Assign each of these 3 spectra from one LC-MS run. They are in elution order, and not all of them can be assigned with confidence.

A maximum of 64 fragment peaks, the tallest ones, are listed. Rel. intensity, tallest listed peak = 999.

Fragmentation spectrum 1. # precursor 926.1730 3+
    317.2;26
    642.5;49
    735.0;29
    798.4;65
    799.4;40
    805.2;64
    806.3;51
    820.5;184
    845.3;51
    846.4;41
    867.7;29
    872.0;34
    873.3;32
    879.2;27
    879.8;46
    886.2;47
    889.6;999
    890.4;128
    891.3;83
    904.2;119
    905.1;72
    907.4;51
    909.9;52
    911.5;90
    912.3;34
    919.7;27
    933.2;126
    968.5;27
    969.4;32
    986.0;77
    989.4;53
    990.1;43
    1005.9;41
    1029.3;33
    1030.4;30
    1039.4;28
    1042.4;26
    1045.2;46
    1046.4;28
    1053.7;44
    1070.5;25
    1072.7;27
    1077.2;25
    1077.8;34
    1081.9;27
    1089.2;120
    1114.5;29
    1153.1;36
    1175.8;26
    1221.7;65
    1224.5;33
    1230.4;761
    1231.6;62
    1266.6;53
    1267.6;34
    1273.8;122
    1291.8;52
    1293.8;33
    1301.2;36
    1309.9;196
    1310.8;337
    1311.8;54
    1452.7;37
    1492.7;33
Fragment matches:
904.2 → y17++
933.2 → y18++
1053.7 → y20++
1089.2 → y21++
1153.1 → y22++
1230.4 → y24++
820.5 → y24+++
317.2 → b1+
798.4 → b6+
911.5 → b7+
968.5 → b8+
1492.7 → b13+
986.0 → b17++
1301.2 → b24++
799.4 → b6+ isotope
912.3 → b7+ isotope
Top candidate: [TMT6plex]-SPGQAQLGPQLGQ[Deamidated]PQPRPPPQGGPR with an M+1 precursor [0.30] or [TMT6plex]-SPGQAQLGPQLGQPQPRPPPQ[Deamidated]GGPR with an M+1 precursor [0.25] or [TMT6plex]-SPGQAQLGPQ[Deamidated]LGQPQPRPPPQGGPR with an M+1 precursor [0.15] or [TMT6plex]-SPGQAQLGPQLGQPQ[Deamidated]PRPPPQGGPR with an M+1 precursor [0.10]
Neutral mass: 2775.497 Da (M+1 peak)

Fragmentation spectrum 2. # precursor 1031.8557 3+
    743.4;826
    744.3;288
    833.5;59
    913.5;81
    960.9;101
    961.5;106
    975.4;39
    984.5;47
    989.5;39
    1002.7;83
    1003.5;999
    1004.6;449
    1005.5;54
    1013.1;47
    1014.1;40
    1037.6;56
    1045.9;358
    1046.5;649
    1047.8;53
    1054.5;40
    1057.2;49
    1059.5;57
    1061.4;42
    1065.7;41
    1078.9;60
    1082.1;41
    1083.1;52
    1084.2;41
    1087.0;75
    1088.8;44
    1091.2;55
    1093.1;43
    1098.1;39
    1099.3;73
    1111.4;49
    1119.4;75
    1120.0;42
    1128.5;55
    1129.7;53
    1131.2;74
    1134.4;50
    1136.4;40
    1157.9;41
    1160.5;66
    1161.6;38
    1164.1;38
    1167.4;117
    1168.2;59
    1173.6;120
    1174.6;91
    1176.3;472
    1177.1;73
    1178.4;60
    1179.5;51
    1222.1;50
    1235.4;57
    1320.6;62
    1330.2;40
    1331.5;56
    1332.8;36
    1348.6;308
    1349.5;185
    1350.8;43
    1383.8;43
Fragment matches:
743.4 → y7+
913.5 → y9+
984.5 → y10+
1128.5 → y12+
960.9 → y20++
1045.9 → y22++
833.5 → b6+
1003.5 → b8+
1173.6 → b10+
1383.8 → b12+
1176.3 → b23++
1167.4 → b23-H2O++
744.3 → y7+ isotope
1004.6 → b8+ isotope
1174.6 → b10+ isotope
Top candidate: [TMT6plex]-GFTGLQGLP[Oxidation]GPP[Oxidation]GPNGEQGSAGIP[Oxidation]GPFGPR [0.30]
Neutral mass: 3092.545 Da

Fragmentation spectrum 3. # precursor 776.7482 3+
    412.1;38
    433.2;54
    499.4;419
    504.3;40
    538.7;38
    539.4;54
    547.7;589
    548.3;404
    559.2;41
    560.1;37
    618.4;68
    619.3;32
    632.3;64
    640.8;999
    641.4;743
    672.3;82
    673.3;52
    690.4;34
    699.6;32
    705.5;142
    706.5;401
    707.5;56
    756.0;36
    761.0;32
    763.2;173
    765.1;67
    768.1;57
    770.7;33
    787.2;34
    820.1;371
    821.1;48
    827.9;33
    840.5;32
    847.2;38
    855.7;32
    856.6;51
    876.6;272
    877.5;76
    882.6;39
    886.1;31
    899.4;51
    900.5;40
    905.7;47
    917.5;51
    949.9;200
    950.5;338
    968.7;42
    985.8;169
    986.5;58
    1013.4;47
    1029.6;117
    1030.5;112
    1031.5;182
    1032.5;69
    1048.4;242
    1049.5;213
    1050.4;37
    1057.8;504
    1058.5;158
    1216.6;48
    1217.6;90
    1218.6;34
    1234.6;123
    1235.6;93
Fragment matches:
433.2 → y2+
618.4 → y4+
499.4 → y7++
640.8 → y9++
706.5 → y10++
763.2 → y11++
820.1 → y12++
876.6 → y13++
949.9 → y14++
985.8 → y15++
1057.8 → y17++
705.5 → y17+++
690.4 → b7+
917.5 → b9+
1048.4 → b10+
1234.6 → b11+
412.1 → b5-H2O+
559.2 → b6-H2O+
672.3 → b7-H2O+
1031.5 → b10-NH3+
1216.6 → b11-H2O+
1217.6 → b11-NH3+
619.3 → y4+ isotope
1032.5 → b10-NH3+ isotope
1218.6 → b11-NH3+ isotope
1235.6 → b11+ isotope
Top candidate: TLGSAFLNIMWPHEIANGK[TMT6plex] [0.99]
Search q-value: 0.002 | Protein's organism: Homo sapiens | Neutral mass: 2327.223 Da | Order not fixed by the main ion series: T1-L2, G3-S4, H13-I15, A16-N17, G18-K19

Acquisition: Sample: Homo sapiens. The study engineers an Fc-based transport vehicle binding CD98hc (SLC3A2) to carry antibodies across the blood-brain barrier, and characterises its kinetics and biodistribution in knock-in mice and cynomolgus monkeys. These runs are TMT-multiplexed proteomics of isolated brain vessels (capillaries), likely used to profile membrane transporter targets such as CD98hc at the blood-brain barrier. The runs are two TMT sets, each split into 8 high-pH fractions. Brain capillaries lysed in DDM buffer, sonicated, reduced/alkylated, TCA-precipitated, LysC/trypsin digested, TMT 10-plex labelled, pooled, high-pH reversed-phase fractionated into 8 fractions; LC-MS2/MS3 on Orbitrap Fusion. Enzyme used for proteolysis: trypsin. Which instrument and fragmentation? Orbitrap Fusion and CID. Fragment m/z values are accurate only to about 0.5.